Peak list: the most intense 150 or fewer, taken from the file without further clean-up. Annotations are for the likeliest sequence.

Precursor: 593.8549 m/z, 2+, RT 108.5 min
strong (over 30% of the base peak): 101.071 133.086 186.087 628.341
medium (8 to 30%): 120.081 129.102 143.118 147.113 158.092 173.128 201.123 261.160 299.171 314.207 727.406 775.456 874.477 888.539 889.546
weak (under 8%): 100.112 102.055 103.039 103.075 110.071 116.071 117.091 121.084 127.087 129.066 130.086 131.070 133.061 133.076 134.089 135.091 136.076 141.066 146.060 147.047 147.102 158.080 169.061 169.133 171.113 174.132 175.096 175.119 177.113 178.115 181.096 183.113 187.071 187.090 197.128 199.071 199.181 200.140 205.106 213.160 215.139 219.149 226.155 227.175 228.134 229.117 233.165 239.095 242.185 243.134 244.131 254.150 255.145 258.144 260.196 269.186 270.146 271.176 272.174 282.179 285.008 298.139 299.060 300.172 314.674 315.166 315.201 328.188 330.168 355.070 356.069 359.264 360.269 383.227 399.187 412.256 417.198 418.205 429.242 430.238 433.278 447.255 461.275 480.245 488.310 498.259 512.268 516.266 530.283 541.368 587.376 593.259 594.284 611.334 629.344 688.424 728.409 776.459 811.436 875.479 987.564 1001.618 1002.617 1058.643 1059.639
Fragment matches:
147.113 y1
260.196 y2
359.264 y3
488.310 y4
587.376 y5
688.424 y6
775.456 y7
888.539 y8
1001.618 y9
1058.643 y10
129.066 b1
186.087 b2
299.171 b3
412.256 b4
129.102 y1-H2O
130.086 y1-NH3
242.185 y2-H2O
101.071 a1
158.092 a2
271.176 a3
143.118 int(GI-CO)
171.113 int(GI)
173.128 int(IS-CO)
183.113 int(IS-H2O)
199.181 int(II-CO)
201.123 int(IS)
213.160 int(VL)
227.175 int(II)
229.117 int(VE)
314.207 int(IIS)
328.188 int(VEV)
330.168 int(TVE)
417.198 int(STVE)
102.055 imm. E
174.132 int(IS-CO) isotope
187.090 b2 isotope
300.172 b3 isotope
360.269 y3 isotope
418.205 int(STVE) isotope
776.459 y7 isotope
889.546 y8 isotope
1002.617 y9 isotope
1059.639 y10 isotope
Best candidate: (cam)-AGIISTVEVLK (very likely, 85%)
Modifications: carbamidomethylation on the N-terminus
Chemical formula: C53H95N13O17
Calculated mass: 1185.6969 Da
Precursor mass error: -1.4 ppm
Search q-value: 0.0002
Taxon: Homo sapiens
Residues whose order the peaks leave open: none

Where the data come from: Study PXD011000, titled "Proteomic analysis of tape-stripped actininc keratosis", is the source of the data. The sample under study is from Homo sapiens. Tape-stripped stratum corneum; RapiGest extraction with sonication and heating, TCEP reduction, iodoacetamide alkylation, trypsin digestion, Oasis HLB desalting; label-free LC-MS/MS on Q Exactive. Experimental condition: material: skin stratum corneum (tape strip); clinical group: actinic keratosis lesion. The digest was prepared with trypsin. Instrument: Q Exactive, HCD.